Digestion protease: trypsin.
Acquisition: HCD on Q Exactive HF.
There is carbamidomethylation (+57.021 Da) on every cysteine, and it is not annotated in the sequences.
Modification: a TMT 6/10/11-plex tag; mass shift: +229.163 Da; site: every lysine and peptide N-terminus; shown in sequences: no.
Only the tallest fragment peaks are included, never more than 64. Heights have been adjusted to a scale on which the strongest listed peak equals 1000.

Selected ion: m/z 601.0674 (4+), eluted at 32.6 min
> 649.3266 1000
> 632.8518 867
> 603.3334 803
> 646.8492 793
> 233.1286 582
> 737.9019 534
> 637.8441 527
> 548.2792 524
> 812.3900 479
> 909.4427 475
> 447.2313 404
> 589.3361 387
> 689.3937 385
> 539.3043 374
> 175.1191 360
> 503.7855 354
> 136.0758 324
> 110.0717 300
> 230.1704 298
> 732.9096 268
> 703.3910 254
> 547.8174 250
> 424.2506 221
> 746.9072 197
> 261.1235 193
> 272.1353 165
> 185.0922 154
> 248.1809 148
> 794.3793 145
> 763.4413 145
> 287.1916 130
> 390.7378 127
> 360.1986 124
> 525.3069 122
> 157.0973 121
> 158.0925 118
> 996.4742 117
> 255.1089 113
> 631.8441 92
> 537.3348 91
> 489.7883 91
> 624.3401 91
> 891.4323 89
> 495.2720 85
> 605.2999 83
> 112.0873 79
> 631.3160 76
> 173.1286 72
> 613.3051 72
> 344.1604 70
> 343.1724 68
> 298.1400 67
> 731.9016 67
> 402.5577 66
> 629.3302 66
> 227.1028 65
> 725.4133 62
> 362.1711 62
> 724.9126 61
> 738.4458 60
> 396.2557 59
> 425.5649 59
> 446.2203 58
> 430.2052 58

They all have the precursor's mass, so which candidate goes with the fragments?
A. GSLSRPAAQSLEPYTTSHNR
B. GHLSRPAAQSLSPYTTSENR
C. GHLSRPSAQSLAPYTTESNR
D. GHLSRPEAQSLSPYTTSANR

Answer: D

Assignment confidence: 99%
Fragment annotation:
ion	m/z
y6	649.3266
b9(2+)	603.3334
b10(2+)	646.8492
internal-PY-CO	233.1286
b12-H2O(2+)	737.9019
b10-H2O(2+)	637.8441
y5	548.2792
y7	812.3900
y8	909.4427
y4	447.2313
b8(2+)	539.3043
y1	175.1191
b7(2+)	503.7855
Imm-Y	136.0758
Imm-H	110.0717
tag ion	230.1704
b11(2+)	703.3910
b2	424.2506
b12(2+)	746.9072
internal-PY	261.1235
y2-NH3	272.1353
internal-SP	185.0922
y7-H2O	794.3793
b5-NH3	763.4413
b1	287.1916
b5(2+)	390.7378
y3	360.1986
internal-SP-CO	157.0973
y1-NH3	158.0925
y9	996.4742
b3	537.3348
y8-H2O	891.4323
b7-NH3(2+)	495.2720
Imm-R-NH3	112.0873
y6-H2O	631.3160
internal-PYT-H2O	344.1604
y3-NH3	343.1724
internal-PEA	298.1400
b9(3+)	402.5577
internal-PE	227.1028
internal-PYT	362.1711
a2	396.2557
y8-H2O(2+)	446.2203
y4-NH3	430.2052